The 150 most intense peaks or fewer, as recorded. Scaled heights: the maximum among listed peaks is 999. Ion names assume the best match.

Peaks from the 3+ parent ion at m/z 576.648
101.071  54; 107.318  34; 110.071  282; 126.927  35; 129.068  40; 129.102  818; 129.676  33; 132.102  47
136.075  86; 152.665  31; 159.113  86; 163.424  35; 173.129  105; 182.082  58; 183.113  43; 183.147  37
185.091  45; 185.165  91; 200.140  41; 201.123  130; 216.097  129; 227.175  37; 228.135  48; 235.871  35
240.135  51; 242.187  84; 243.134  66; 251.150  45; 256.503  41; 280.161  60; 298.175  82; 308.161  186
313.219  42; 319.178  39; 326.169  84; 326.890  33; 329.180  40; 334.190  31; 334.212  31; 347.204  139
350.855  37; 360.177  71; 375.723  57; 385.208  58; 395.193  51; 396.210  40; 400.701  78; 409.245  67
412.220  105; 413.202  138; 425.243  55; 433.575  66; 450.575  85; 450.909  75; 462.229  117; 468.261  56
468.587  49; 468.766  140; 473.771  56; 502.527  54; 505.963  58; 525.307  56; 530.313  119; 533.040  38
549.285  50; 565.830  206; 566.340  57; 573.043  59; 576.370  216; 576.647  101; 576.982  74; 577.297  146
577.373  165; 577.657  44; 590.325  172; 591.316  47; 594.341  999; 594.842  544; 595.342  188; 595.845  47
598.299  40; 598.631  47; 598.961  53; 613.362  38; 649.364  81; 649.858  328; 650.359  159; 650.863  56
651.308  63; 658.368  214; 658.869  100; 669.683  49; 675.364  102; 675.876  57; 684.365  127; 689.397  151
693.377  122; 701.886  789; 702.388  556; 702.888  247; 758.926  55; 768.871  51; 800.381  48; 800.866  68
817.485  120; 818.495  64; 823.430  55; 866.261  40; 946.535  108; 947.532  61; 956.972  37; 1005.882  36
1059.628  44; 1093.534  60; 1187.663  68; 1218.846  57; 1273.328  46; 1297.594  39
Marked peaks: 594.341: y11++, 701.886: y13++, 702.388: y13++ 13C, 594.842: y11++ 13C, 649.858: y12-NH3++, 702.888: y13++ 13C2, 658.368: y12++, 565.830: y10++, 595.342: y11++ 13C2, 308.161: b3-H2O, 590.325: y5, 650.359: y12-NH3++ 13C, 689.397: y6, 347.204: y3, 413.202: b4, 201.123: int. IS, 216.097: int. SQ, 693.377: y13-NH3++, 817.485: y7, 530.313: y9++, 462.229: y4, 946.535: y8, 173.129: int. IS-CO, 576.647: parent+++, 658.869: y12++ 13C, 326.169: b3, 298.175: a3, 649.364: y12-H2O++, 576.982: parent+++ 13C, 1187.663: y11, 409.245: y7++, 243.134: int. IE, 818.495: y7 13C, 651.308: b7-H2O, 947.532: y8 13C, 385.208: a4, 468.261: y13+++, 473.771: y8++, 650.863: y12-NH3++ 13C2, 101.071: imm. Q, 395.193: b4-H2O, 595.845: y11++ 13C3, 185.091: a2, 1059.628: y9, 183.113: int. IS-H2O, 329.180: int. ISQ
Call: [Gln->pyro-Glu]-QTISQGAIEKVKDATR
Estimated probability: 99%
Modified residues: cyclisation to pyroglutamate on the N-terminus; Chemical formula: C73H126N22O26; Calculated mass: 1726.9214 Da; Source protein: Carbamoyl-phosphate synthase [ammonia], mitochondrial (CPS1, P31327); Residues: 1213-1228; Precursor neutral mass: 1726.922 Da; Order not fixed by the main ion series: Q1-I3, A14-R16

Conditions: The sample material stems from Homo sapiens. Method used for fragmentation: HCD.